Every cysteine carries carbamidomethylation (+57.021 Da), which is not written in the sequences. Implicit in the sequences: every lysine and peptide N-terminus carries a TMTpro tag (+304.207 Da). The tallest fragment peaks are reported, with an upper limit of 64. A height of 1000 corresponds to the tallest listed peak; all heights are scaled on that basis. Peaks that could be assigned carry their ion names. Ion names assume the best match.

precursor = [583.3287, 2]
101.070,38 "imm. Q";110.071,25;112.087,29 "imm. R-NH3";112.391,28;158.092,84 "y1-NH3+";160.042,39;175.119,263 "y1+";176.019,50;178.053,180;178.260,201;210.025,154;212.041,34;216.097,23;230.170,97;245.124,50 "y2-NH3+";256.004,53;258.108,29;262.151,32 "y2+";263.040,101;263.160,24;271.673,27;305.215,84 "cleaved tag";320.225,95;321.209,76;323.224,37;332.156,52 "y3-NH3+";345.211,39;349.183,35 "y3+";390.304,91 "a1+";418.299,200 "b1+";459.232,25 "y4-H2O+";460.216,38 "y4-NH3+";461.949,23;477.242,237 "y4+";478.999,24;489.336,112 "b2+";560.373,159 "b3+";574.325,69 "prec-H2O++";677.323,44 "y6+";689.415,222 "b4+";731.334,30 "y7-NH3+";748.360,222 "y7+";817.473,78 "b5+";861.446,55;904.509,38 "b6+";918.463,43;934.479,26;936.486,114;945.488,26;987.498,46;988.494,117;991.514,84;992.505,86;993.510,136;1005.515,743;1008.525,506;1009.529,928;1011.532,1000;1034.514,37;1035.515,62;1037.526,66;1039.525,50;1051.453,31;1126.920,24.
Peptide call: IAAEQSSR (99%)
PTMs: only the fixed ones; Formula: C42[13C]7H85N13[15N]2O17; Error: +0.4 ppm; Share of listed intensity explained: 29%; From protein: Dolichyl-diphosphooligosaccharide--protein glycosyltransferase subunit 2 (Rpn2, A2ACG7); Protein positions: 597-604; Species: Mus musculus; Order not fixed by the main ion series: none

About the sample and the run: The analysed material came from Mus musculus. The protein sample was treated with trypsin for digestion. MS2 spectra: HCD, acquired on Orbitrap Fusion Lumos.